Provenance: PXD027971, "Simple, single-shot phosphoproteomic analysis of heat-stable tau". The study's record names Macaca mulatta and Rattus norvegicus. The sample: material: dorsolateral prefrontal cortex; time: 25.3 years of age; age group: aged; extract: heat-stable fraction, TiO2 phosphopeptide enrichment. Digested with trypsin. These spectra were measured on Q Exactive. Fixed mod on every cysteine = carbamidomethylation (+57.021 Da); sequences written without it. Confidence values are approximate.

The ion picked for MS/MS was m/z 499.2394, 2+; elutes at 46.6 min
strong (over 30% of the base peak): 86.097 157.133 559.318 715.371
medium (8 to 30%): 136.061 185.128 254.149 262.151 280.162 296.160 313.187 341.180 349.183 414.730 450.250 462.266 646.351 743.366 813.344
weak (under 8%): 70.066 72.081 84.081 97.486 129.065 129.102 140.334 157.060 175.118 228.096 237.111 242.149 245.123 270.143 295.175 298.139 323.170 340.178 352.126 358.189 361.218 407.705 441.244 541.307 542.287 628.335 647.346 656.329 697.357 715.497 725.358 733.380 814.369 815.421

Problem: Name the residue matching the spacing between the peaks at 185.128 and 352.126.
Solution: The gap comes to 166.998. The residue that fits is serine (S) with phosphorylation, residue mass 166.998.

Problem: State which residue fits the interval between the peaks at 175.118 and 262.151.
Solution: Delta = 87.033; match: serine (S) (residue mass 87.032).

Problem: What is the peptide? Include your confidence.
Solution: AIS(+79.97)SPTVSR
Probability correct: 99%

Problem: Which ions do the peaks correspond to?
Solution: 175.118 = y1; 262.151 = y2; 361.218 = y3; 462.266 = y4; 559.318 = y5; 280.162 = y5(2+); 646.351 = y6; 813.344 = y7; 185.128 = b2; 352.126 = b3; 245.123 = y2-17; 541.307 = y5-18; 542.287 = y5-17; 628.335 = y6-18; 715.371 = y7-98; 358.189 = y7-98(2+); 414.730 = y8-98(2+); 254.149 = b3-98; 341.180 = b4-98; 157.133 = a2; 450.250 = precursor-98(2+); 70.066 = P immonium; 72.081 = V immonium; 86.097 = L/I immonium

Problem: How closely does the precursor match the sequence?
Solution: theoretical_mz=499.2393; error=+0.1 ppm.